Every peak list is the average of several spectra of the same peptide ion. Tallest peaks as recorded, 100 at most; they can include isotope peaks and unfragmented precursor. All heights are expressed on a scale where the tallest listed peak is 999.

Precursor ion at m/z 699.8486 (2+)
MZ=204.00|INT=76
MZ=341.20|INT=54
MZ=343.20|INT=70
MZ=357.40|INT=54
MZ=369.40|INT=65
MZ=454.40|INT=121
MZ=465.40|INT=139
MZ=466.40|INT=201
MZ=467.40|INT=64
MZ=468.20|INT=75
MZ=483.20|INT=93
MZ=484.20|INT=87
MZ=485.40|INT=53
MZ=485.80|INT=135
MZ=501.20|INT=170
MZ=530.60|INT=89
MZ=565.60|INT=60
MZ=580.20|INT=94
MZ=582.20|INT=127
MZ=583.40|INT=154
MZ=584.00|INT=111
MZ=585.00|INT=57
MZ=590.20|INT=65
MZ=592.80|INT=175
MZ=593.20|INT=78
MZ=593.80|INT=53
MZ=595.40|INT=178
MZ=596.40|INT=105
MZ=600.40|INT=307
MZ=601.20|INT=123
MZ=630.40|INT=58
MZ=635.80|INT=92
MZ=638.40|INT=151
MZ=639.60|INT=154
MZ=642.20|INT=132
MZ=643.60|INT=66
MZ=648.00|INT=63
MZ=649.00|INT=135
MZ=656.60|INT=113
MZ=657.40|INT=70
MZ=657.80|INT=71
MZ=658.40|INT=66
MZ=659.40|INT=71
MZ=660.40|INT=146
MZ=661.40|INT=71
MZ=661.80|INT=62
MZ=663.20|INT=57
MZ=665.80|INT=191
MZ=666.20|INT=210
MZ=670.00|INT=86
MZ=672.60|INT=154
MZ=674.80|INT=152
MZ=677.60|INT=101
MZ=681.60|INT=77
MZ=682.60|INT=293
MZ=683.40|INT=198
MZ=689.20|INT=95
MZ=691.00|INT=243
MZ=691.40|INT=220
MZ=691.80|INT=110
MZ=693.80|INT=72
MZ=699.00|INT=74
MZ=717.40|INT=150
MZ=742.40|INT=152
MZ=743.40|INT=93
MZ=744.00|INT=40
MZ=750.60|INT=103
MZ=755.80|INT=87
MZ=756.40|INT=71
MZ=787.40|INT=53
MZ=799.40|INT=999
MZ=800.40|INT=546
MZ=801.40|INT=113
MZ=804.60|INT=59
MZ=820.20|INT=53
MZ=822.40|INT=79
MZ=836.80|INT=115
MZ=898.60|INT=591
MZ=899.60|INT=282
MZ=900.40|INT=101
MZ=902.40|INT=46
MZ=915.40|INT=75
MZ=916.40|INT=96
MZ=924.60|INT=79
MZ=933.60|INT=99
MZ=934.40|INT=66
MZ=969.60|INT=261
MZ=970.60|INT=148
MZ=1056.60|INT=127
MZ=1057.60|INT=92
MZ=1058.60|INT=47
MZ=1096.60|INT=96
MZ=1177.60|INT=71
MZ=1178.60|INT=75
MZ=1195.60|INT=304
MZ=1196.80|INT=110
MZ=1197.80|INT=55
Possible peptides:
* VDQSAVGFEYVGK	firm, 99%
Chemical formula: C63H95N15O21 | Bonds covered: 9 of 12 | Order not shown by the fragments: V1-Q3, G12-K13
Peaks accounted for:
- 799.40: y7
- 898.60: y8
- 800.40: y7 M+1
- 600.40: b6
- 1195.60: b11
- 899.60: y8 M+1
- 969.60: y9
- 691.00: parent-H2O++
- 466.40: y4
- 595.40: y5
- 501.20: b5
- 583.40: b6-NH3
- 742.40: y6
- 970.60: y9 M+1
- 1056.60: y10
- 933.60: b9
- 916.40: b9-NH3
- 1096.60: b10
- 743.40: y6 M+1
- 483.20: b5-H2O
- 1057.60: y10 M+1
- 915.40: b9-H2O
- 1178.60: b11-NH3
- 1177.60: b11-H2O
- 343.20: b3
- 934.40: b9 M+1
- 467.40: y4 M+1
- 804.60: b8
- 787.40: b8-NH3

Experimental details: The origin of the sample is Danio rerio. Dissociation method: CID. MS2 resolution: low (0.5 m/z tolerance).